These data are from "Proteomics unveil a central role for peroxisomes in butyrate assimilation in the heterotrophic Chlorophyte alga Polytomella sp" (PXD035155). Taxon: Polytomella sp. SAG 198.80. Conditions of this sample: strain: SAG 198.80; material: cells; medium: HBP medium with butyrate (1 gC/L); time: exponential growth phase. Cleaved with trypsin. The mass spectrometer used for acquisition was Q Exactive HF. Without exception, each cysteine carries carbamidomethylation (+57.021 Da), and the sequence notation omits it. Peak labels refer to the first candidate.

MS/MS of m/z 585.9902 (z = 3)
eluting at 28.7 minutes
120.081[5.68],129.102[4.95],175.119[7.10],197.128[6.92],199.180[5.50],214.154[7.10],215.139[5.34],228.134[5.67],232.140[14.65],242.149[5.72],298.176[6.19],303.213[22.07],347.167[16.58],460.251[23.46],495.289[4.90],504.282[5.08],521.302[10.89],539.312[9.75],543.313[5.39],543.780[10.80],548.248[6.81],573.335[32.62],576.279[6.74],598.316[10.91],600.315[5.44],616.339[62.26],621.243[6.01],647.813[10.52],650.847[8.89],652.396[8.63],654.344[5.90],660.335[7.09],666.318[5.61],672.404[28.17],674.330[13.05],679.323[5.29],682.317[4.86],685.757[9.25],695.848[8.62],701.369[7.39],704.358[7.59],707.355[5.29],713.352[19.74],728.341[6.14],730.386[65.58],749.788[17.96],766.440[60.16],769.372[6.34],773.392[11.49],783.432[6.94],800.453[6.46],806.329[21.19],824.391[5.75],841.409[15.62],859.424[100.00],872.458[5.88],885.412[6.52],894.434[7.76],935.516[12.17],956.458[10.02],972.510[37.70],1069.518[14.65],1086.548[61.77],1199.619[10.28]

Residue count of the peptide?
15 residues.

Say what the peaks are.
175.119 y1+; 303.213 y2+; 616.339 y5+; 730.386 y6+; 859.424 y7+; 972.510 y8+; 1086.548 y9+; 543.780 y9++; 1199.619 y10+; 600.315 y10++; 650.847 y11++; 701.369 y12++; 242.149 b2+; 713.352 y6-NH3+; 841.409 y7-H2O+; 1069.518 y9-NH3+; 539.312 b5-H2O+; 652.396 b6-H2O+; 766.440 b7-H2O+; 214.154 a2+; 197.128 internal LT-H2O; 215.139 internal LT; 228.134 internal LN

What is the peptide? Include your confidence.
QLLTTLNIENPTDKR
How sure: high
Likely also present: LIQSAADEGAQVILDGR (3+), giving 232.140 y2+; 347.167 y3+; 460.251 y4+; 573.335 y5+; 672.404 y6+